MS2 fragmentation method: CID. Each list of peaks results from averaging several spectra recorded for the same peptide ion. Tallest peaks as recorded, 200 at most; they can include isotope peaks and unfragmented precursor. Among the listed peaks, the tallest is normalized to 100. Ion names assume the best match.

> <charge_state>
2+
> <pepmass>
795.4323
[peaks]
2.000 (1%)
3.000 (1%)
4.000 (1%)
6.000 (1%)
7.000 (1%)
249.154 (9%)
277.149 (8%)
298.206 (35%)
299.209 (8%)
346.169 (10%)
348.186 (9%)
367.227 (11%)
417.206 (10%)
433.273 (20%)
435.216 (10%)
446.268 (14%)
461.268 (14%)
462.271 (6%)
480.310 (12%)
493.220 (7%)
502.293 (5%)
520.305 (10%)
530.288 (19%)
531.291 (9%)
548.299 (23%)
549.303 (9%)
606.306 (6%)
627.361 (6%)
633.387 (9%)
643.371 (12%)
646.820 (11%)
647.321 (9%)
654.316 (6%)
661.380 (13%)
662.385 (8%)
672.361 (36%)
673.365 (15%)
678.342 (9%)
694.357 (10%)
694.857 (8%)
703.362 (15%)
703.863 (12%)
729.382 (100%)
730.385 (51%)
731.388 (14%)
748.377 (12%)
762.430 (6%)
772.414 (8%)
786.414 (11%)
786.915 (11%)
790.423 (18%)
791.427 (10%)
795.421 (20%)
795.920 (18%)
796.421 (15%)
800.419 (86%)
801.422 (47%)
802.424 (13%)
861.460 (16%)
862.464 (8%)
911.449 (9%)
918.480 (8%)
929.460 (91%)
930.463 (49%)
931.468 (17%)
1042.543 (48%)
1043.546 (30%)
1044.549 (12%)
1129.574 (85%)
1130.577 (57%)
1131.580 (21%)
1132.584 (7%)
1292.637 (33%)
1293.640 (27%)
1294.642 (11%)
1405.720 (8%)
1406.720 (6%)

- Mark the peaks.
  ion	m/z
y3	446.268
y5	672.361
y6	729.382
y7	800.419
y8	929.460
y9	1042.543
y10	1129.574
y11	1292.637
y11^2+	646.820
y12	1405.720
y12^2+	703.362
b3	298.206
b4	461.268
b5	548.299
b6	661.380
b7	790.423
b8	861.460
b9	918.480
y8-18	911.449
y12-18^2+	694.357
b5-18	530.288
b6-18	643.371
b7-18	772.414
a4	433.273
a5	520.305
a6	633.387
a7	762.430
parent-18^2+	786.414
parent^2+	795.421
internal LY-28	249.154
internal LY	277.149
internal ALY	348.186
internal ALYS	435.216
internal YSLE	493.220
b3 isotope	299.209
b4 isotope	462.271
b5-18 isotope	531.291
b5 isotope	549.303
y11^2+ isotope	647.321
b6 isotope	662.385
y5 isotope	673.365
y12-18^2+ isotope	694.857
y12^2+ isotope	703.863
y6 isotope	730.385
y6 2nd isotope	731.388
parent-18^2+ isotope	786.915
b7 isotope	791.427
parent^2+ isotope	795.920
parent^2+ 2nd isotope	796.421
y7 isotope	801.422
y7 2nd isotope	802.424
b8 isotope	862.464
y8 isotope	930.463
y8 2nd isotope	931.468
y9 isotope	1043.546
y9 2nd isotope	1044.549
y10 isotope	1130.577
y10 2nd isotope	1131.580
y10 3rd isotope	1132.584
y11 isotope	1293.640
y11 2nd isotope	1294.642
y12 isotope	1406.720

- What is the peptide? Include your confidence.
  1. LALYSLEAGPEWIK: 99%

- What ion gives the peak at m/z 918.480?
  m/z 918.480 represents b9, namely the first 9 residues (LALYSLEAG), charge 1+.

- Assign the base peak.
  The peak at m/z 729.382 is assigned to y6, which represents the last 6 residues (GPEWIK), charge 1+.